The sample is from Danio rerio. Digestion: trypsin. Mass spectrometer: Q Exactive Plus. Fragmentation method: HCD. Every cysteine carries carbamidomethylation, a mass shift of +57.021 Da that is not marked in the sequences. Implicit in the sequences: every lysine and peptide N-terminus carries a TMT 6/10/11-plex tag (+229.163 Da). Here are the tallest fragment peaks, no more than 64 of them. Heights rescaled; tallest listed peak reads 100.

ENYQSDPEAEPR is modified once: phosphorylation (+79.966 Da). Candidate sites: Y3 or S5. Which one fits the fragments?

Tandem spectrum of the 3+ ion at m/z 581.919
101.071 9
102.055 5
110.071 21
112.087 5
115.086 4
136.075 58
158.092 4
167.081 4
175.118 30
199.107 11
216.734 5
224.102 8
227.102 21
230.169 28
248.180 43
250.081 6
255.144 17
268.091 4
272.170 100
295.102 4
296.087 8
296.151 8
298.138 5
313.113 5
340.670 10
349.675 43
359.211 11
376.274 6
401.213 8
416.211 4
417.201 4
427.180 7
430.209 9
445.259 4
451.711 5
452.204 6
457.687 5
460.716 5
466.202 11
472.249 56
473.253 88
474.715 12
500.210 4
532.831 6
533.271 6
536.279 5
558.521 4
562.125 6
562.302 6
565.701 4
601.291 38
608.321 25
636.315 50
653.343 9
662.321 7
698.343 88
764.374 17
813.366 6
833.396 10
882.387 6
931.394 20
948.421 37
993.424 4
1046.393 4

What is seen for b3 at 636.315 and b4 at 764.374 fits S5 and does not fit Y3. ENYQS(+79.97)DPEAEPR, modified at S5.

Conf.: very high, 99%
Identified fragments:
101.071	imm Q
102.055	imm E
112.087	imm R-NH3
136.075	imm Y
158.092	y1-NH3
175.118	y1
199.107	internal-PE-CO
227.102	internal-PE
230.169	tag ion
255.144	y2-NH3
272.170	y2
298.138	internal-PEA
340.670	y6-H2O²⁺
349.675	y6²⁺
359.211	b1
401.213	y3
427.180	internal-PEAE
445.259	a2
472.249	y4
473.253	b2
601.291	y5
608.321	a3
636.315	b3
698.343	y6
764.374	b4
813.366	y7
833.396	b5-H3PO4
882.387	y8-H3PO4
948.421	b6-H3PO4
1046.393	b6